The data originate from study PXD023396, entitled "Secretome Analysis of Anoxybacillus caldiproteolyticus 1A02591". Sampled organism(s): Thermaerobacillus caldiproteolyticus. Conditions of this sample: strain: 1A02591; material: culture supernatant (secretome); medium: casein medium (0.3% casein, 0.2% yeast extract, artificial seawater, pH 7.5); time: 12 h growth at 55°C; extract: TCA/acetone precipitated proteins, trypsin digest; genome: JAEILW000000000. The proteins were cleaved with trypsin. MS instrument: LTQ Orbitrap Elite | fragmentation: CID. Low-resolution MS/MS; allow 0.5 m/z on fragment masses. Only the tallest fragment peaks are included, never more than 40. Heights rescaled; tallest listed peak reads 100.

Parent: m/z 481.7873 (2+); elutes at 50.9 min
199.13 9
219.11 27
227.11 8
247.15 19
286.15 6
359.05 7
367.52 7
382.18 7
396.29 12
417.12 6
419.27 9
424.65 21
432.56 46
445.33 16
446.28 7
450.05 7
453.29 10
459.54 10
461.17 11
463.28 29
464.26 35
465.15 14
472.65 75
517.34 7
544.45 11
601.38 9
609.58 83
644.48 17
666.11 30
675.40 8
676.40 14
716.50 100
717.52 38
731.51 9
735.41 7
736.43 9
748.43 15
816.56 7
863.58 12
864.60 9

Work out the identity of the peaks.
mz,ion
219.11,a2
247.15,b2
286.15,b3-H2O
359.05,y7^2+
419.27,b4
432.56,y8^2+
445.33,y4
472.65,p-H2O^2+
544.45,y5
716.50,y7
717.52,y7 iso1
816.56,b8
863.58,y8

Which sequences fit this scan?
VFGDVLGKK, near certain, 98%

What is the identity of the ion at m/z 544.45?
m/z 544.45 is due to y5, that is, the last 5 residues (VLGKK), charge 1+.

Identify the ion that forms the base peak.
The ion y7 gives the peak at m/z 716.50; it corresponds to the last 7 residues (GDVLGKK), charge 1+.

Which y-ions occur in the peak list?
y4, y5, y7 and y8.